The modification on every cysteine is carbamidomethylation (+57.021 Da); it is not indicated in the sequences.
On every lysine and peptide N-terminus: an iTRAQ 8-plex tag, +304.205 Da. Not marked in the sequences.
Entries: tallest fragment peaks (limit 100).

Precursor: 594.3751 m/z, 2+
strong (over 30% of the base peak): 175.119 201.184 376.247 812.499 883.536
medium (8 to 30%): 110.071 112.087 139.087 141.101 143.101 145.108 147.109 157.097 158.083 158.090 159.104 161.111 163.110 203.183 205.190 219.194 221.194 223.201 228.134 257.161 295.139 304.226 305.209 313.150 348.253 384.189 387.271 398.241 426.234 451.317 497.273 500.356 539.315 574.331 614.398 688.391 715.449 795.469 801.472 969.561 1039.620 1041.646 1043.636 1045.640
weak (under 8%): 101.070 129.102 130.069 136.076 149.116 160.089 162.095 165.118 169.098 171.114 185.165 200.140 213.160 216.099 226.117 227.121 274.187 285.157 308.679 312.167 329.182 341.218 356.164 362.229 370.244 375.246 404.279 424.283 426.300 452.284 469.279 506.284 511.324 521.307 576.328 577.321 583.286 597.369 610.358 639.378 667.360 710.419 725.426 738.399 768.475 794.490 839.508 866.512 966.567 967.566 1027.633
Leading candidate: APTNILVR, probability 99%
Formula: C46[13C]7H94N15[15N]O14; Calculated monoisotopic mass: 1186.7341 Da; Precursor error: +1.3 ppm; Intensity explained: 42%; Bond coverage: 7 of 7; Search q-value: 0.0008; Source protein: Translocon Sec61/SecY plug domain-containing protein (PTTT1_LOCUS49329, A0A8J9TY74); Neutral mass: 1186.736 Da
Fragment assignments: imm R-17 at 112.087, y1-17 at 158.090, y1 at 175.119, y2-17 at 257.161, y2 at 274.187, int. PTN-18 at 295.139, int. PTN at 313.150, int. TNI at 329.182, int. NIL at 341.218, a1 at 348.253, y3-17 at 370.244, b1 at 376.247, y3 at 387.271, y7-17(2+) at 398.241, int. PTNI at 426.234, y4 at 500.356, int. PTNIL at 539.315, y5-17 at 597.369, y5 at 614.398, b4 at 688.391, y6 at 715.449, y7-18 at 794.490, y7-17 at 795.469, b5 at 801.472, y7 at 812.499

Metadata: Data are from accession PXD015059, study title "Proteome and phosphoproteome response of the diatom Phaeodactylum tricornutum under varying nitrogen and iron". The sample originates from Phaeodactylum tricornutum. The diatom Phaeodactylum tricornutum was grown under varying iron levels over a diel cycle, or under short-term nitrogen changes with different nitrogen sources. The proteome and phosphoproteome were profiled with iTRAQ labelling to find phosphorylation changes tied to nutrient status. Sample details: material: cells. Enzyme: trypsin. Source instrument: LTQ Orbitrap Velos.